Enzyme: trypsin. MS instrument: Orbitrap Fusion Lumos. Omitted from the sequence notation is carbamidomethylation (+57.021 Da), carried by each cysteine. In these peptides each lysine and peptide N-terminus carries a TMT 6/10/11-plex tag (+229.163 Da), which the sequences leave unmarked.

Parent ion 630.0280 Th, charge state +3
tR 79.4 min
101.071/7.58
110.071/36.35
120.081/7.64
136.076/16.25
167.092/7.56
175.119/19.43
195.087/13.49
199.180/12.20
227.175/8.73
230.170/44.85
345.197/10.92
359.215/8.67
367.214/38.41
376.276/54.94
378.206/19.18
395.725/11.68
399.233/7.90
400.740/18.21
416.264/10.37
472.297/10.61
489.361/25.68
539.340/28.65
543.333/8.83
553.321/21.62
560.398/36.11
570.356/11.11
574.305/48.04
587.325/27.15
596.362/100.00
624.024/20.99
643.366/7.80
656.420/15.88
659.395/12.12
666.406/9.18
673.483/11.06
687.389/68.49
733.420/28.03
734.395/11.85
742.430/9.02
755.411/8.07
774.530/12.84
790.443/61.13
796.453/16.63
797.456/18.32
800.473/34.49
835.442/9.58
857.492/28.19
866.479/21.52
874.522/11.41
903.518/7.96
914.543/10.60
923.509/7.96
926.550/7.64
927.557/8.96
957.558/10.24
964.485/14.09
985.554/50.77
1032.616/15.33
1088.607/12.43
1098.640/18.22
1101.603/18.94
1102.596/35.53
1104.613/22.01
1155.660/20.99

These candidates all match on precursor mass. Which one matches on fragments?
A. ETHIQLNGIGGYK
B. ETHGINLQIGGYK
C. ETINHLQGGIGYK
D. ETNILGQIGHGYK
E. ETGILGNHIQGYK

Answer: D
The b and y ions that match come to 4 for A, 4 for B, 5 for C, 16 for D and 6 for E.

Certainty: 0.99
Identified fragments: y3 = 596.362, b4 = 687.389, y5 = 790.443, y1 = 376.276, b7 = 985.554, b3 = 574.305, whole tag = 230.170, y4(2+) = 367.214, imm(H) = 110.071, b5 = 800.473, y2 = 539.340, b6 = 857.492, y4 = 733.420, p-H2O(3+) = 624.024, b9 = 1155.660, b8 = 1098.640, imm(Y) = 136.076, GH internal = 195.087, y8 = 1088.607, IL-CO internal = 199.180, a4 = 659.395, y5(2+) = 395.725, a7 = 957.558, IL internal = 227.175, b1 = 359.215, imm(Q) = 101.071, GH-CO internal = 167.092